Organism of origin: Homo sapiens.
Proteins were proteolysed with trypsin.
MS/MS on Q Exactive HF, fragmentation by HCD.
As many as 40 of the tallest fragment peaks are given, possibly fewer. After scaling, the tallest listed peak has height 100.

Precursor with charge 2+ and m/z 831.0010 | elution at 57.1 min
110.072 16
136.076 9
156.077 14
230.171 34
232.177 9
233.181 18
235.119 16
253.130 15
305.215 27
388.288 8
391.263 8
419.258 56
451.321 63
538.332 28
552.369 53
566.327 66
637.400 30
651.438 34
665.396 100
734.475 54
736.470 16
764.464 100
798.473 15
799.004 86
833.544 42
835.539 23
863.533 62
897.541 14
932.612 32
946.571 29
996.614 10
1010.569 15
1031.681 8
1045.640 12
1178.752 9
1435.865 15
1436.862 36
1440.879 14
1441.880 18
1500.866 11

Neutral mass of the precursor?
Computed: 1659.987 Da. Method: (m/z − 1.00728) × 2.

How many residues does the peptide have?
Residues: 9.

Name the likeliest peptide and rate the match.
(+304.21)-NFVVVM(+15.99)VTK(+304.21)
Estimated probability: 0.99

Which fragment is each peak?
y1 = 451.321 | y2 = 552.369 | y3 = 651.438 | y4 = 798.473 | y5 = 897.541 | y6 = 996.614 | b1 = 419.258 | b2 = 566.327 | b3 = 665.396 | b4 = 764.464 | b5 = 863.533 | b6 = 1010.569 | y4-CH4SO = 734.475 | y5-CH4SO = 833.544 | y6-CH4SO = 932.612 | y7-CH4SO = 1031.681 | y8-CH4SO = 1178.752 | b6-CH4SO = 946.571 | b7-CH4SO = 1045.640 | a1 = 391.263 | a2 = 538.332 | a3 = 637.400 | a4 = 736.470 | a5 = 835.539 | precursor-CH4SO++ = 799.004 | tag ion = 305.215

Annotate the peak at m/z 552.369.
The identity of the m/z 552.369 peak is y2: the last 2 residues (TK), charge 1+.

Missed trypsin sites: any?
No missed cleavages.

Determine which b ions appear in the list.
b1, b2, b3, b4, b5 and b6.